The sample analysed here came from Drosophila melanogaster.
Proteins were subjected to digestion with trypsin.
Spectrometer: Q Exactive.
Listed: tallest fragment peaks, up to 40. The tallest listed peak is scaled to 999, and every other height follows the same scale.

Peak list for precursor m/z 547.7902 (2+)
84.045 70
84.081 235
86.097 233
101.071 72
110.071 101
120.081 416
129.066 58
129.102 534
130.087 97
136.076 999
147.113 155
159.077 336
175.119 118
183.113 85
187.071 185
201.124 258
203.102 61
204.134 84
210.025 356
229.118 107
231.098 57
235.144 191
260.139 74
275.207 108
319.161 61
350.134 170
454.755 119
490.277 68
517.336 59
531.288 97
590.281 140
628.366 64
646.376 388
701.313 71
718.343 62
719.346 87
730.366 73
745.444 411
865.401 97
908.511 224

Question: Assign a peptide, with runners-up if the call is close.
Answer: DAYVEELKK, almost certain, 99%

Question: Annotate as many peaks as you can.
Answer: Imm-E-H2O (84.045); Imm-K-NH3 (84.081); Imm-L/I (86.097); y(1)-H2O (129.102); y(1)-NH3 (130.087); Imm-Y (136.076); y(1) (147.113); a(2) (159.077); b(2) (187.071); int(VE-CO) (201.124); int(VE) (229.118); y(2) (275.207); b(3) (350.134); y(7)^2 (454.755); y(8)^2 (490.277); y(4) (517.336); y(5)-H2O (628.366); y(5) (646.376); y(6) (745.444); y(7) (908.511)

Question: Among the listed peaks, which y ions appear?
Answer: y1, y2, y4, y5, y6, y7 and y8.